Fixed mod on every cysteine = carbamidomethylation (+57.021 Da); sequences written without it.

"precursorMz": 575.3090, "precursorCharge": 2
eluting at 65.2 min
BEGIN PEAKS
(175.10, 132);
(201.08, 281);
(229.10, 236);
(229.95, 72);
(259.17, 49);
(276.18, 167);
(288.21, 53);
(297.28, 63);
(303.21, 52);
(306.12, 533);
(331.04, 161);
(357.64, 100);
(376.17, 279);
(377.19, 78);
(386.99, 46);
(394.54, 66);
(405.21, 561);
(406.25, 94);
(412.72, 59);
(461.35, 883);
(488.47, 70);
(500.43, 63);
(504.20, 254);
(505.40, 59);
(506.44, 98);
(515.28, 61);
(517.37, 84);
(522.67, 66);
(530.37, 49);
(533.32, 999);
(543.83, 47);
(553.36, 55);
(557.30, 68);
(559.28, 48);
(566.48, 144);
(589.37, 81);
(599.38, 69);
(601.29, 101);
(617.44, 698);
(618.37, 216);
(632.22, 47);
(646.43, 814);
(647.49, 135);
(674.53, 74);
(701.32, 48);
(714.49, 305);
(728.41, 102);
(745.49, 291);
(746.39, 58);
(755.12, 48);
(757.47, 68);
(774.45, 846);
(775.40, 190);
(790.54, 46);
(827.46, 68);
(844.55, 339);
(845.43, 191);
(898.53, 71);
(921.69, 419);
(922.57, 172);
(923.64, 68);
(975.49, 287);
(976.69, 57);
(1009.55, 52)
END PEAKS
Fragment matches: 175.10 y(1); 201.08 a(2); 229.10 b(2); 288.21 y(2)-H2O; 306.12 y(2); 376.17 b(3); 377.19 b(3) 13C; 405.21 y(3); 406.25 y(3) 13C; 461.35 y(7)++; 504.20 b(4); 515.28 y(4)-H2O; 533.32 y(4); 566.48 parent-H2O++; 589.37 a(5); 599.38 b(5)-H2O; 617.44 b(5); 618.37 b(5) 13C; 646.43 y(5); 647.49 y(5) 13C; 728.41 b(6)-NH3; 745.49 b(6); 746.39 b(6) 13C; 757.47 y(6)-NH3; 774.45 y(6); 775.40 y(6) 13C; 827.46 b(7)-NH3; 844.55 b(7); 845.43 b(7) 13C; 921.69 y(7); 922.57 y(7) 13C; 975.49 b(8); 976.69 b(8) 13C
Possible identities:
1. DLFQLQVMR: 99%
Modified residues: none; Chemical formula: C51H84N14O14S; Error: +1.9 ppm; Share of listed intensity explained: 80%; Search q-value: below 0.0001; From protein: Arginine repressor (argR, U1FG44); Residues: 47-55; Protein's organism: Cutibacterium granulosum; Measured neutral mass: 1148.603 Da; Order not shown by the fragments: D1-L2

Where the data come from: The sample under study is from Cutibacterium granulosum DSM 20700. The proteins underwent trypsin digestion. MS/MS on Orbitrap Fusion Lumos, fragmentation by CID. The fragment scans are low resolution (about ±0.5 m/z).